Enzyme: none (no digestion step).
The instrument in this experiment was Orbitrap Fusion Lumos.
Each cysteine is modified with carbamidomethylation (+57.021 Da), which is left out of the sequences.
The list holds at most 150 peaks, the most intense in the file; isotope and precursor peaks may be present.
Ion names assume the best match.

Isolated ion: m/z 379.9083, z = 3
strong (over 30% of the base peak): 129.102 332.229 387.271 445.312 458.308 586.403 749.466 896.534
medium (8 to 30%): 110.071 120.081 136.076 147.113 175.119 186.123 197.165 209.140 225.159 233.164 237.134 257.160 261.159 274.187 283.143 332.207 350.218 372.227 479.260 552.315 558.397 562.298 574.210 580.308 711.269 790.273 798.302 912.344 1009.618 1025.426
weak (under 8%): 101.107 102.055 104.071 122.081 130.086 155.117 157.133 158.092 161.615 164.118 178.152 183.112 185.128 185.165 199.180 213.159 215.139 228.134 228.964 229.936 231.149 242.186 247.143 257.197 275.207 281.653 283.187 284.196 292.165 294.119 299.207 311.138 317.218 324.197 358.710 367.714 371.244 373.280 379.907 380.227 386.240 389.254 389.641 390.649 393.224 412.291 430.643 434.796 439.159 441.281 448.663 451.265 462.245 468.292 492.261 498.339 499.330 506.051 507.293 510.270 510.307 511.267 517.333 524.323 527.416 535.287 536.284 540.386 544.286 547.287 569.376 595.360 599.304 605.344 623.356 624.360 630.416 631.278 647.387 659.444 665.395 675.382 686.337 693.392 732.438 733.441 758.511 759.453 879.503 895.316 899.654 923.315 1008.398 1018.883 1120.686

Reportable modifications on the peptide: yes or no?
No, none.

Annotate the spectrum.
y1: 175.119
y2: 274.187
y3: 387.271
y4: 458.308
y5: 586.403
y6: 749.466
y7: 896.534
y8: 1009.618
b2: 242.186
b3: 389.254
b4: 552.315
y1-NH3: 158.092
y2-NH3: 257.160
y4-NH3: 441.281
y5-NH3: 569.376
y6-NH3: 732.438
y7-NH3: 879.503
b2-NH3: 225.159
b3-H2O: 371.244
b3-NH3: 372.227
b3-H2O(2+): 186.123
b4-NH3: 535.287
b6-NH3(2+): 367.714
a1: 101.107
a4: 524.323
p(3+): 379.907
internal-AI-CO: 157.133
internal-AI: 185.128
internal-IV-CO: 185.165
internal-IV: 213.159
internal-LF-CO: 233.164
internal-LF: 261.159
internal-FY-CO: 283.143
internal-AIV: 284.196
internal-YK: 292.165
internal-FY: 311.138
internal-KAIV: 412.291
internal-FYKA: 510.270
immonium F: 120.081
immonium Y: 136.076
y6-NH3+i: 733.441

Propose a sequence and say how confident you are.
1. KLFYKAIVR (99%)